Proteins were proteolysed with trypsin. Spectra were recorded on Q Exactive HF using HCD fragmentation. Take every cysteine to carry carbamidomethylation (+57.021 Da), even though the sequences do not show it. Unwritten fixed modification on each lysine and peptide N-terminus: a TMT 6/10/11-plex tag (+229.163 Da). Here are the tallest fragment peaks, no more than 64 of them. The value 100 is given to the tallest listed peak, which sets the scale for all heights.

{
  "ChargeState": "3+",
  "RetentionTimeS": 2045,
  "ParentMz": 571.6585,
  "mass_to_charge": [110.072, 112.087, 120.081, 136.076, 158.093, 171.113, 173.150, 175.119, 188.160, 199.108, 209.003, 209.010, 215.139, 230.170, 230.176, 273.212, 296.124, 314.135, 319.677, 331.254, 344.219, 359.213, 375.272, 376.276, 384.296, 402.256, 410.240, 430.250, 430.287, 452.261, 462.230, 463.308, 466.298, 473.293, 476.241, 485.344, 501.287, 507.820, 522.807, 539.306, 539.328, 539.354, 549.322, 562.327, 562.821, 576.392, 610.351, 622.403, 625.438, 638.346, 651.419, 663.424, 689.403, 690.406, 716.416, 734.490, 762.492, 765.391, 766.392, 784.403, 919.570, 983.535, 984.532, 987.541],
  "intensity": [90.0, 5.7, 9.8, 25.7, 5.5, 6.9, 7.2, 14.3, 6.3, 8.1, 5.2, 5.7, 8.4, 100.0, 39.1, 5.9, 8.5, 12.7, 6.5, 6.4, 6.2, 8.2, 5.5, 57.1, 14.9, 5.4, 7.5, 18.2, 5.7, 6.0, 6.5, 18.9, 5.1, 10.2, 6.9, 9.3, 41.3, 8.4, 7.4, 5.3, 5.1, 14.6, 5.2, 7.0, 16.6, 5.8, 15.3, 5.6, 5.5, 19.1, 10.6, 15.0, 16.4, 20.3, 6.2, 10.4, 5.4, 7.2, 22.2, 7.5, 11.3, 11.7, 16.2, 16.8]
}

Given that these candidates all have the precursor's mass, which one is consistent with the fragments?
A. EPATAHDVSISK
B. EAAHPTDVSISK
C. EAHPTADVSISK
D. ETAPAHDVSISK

Option B. Matched b and y ions stand at 7 for A, 11 for B, 8 for C and 7 for D.

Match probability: 0.99
Assignments: H immonium at 110.072, whole tag at 230.170, internal PTD-H2O at 296.124, internal PTD at 314.135, b4 2+ at 319.677, b1 at 359.213, y1 at 376.276, a2 at 402.256, b2 at 430.250, y2 at 463.308, a3 at 473.293, b7 2+ at 476.241, b3 at 501.287, y3 at 576.392, a4 at 610.351, b4 at 638.346, y4 at 663.424, y5 at 762.492